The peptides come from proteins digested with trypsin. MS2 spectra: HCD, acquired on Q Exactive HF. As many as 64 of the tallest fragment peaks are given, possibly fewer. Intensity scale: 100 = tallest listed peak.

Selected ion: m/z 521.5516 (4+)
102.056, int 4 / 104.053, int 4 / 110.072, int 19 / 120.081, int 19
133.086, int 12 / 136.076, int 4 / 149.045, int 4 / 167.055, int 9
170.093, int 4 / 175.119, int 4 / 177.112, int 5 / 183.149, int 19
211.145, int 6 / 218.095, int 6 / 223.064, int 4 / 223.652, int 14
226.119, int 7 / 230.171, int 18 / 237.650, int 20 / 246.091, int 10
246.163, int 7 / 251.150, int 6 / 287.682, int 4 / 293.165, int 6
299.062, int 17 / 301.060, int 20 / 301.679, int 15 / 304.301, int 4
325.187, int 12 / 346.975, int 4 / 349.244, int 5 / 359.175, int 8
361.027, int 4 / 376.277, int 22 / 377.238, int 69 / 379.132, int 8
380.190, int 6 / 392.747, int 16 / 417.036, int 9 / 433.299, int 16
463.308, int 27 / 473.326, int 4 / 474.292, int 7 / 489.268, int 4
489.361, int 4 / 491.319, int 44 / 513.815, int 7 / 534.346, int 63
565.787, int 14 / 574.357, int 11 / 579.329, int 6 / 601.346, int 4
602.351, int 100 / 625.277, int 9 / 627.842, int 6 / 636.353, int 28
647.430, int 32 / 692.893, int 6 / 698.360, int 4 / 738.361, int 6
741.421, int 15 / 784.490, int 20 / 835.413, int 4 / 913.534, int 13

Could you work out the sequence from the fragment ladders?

The precursor at m/z 521.5516 with charge 4+ has a neutral mass of 2082.177 Da.

y series (read from the C-terminus; start 19.018, water plus a proton):
y1 376.277: +357.259 = K(+229.16)
y2 463.308: +87.031 = S
y3 534.346: +71.038 = A
y4 647.430: +113.084 = L/I
y5 784.490: +137.060 = H
y6 913.534: +129.044 = E
How far from the last y ion to MH+? 1169.65 = an unresolved gap

b ladder from the N-terminus, baseline proton = 1.007:
b1 377.238: +376.231 = F with the terminal +229.16
b2 474.292: +97.054 = P
b3 602.351: +128.059 = Q

The complement of y 913.534 lies 568.31 from b 602.351: an unresolved gap

That gives (tmt)-FPQ(568.31 Da)EHLASK(tmt); these steps do not settle the rest. Mass does not tell L from I, so L stands for either.

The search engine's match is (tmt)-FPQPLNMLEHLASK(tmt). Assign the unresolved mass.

Gap 568.31 -> PLNML (568.304)
Its calculated mass is 2082.170 Da, and the precursor gives 2082.177.

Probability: 99%
Peak assignments: 102.056 -> imm. E; 104.053 -> imm. M; 110.072 -> imm. H; 120.081 -> imm. F; 183.149 -> internal-PL-28; 211.145 -> internal-PL; 218.095 -> internal-NM-28; 226.119 -> internal-PQ; 230.171 -> whole tag; 246.091 -> internal-NM; 251.150 -> internal-HL; 325.187 -> internal-PLN; 349.244 -> a1; 359.175 -> internal-LNM; 376.277 -> y1; 377.238 -> b1; 392.747 -> y5(2+); 463.308 -> y2; 474.292 -> b2; 513.815 -> y7(2+); 534.346 -> y3; 574.357 -> a3; 579.329 -> y8(2+); 602.351 -> b3; 627.842 -> y9-17(2+); 636.353 -> y9(2+); 647.430 -> y4; 692.893 -> y10(2+); 698.360 -> internal-PLNMLE; 741.421 -> y11(2+); 784.490 -> y5; 913.534 -> y6